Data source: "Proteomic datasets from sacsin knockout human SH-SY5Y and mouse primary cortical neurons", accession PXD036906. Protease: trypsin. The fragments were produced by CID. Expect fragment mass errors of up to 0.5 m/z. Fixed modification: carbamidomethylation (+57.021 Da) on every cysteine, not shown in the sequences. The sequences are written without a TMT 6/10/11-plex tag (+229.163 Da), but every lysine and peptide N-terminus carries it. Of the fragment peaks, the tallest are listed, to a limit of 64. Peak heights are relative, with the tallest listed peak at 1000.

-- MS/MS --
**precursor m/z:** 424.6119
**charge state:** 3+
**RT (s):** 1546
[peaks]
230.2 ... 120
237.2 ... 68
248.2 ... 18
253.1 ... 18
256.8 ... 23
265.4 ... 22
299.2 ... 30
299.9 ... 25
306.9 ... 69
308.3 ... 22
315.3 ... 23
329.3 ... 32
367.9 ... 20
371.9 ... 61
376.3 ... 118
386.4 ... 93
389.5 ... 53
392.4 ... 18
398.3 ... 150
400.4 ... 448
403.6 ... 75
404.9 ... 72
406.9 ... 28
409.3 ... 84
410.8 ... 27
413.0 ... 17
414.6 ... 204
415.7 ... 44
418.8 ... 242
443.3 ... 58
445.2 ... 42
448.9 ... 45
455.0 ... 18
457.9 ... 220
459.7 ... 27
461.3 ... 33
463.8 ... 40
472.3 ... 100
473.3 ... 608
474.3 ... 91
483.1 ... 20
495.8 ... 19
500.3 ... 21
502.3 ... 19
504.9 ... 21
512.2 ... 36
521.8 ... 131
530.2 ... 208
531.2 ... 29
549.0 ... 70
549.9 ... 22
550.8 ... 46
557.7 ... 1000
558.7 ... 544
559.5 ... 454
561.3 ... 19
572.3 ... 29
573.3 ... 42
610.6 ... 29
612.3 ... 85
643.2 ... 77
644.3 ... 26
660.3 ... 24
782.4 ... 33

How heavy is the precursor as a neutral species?
Subtract 1.00728 from the m/z and multiply the result by 3: 1270.814 Da.

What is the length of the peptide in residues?
Length: 7 residues.

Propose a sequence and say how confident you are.
VNSIRPK
Reliability: 99%

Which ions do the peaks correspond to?
b1	329.3
y4^2	371.9
y1	376.3
b5^2	400.4
prec-H2O^3	418.8
b2	443.3
y6^2	472.3
y2	473.3
y2 13C	474.3
b3-H2O	512.2
b3	530.2
b3 13C	531.2
y3-NH3	612.3
b4	643.2
b4 13C	644.3

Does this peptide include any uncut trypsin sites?
Zero.

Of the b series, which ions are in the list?
b1, b2, b3, b4 and b5.

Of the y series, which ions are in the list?
y1, y2, y4 and y6.

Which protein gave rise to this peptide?
G-patch domain and KOW motifs-containing protein (Gpkow, Q56A08), residues 195 to 201.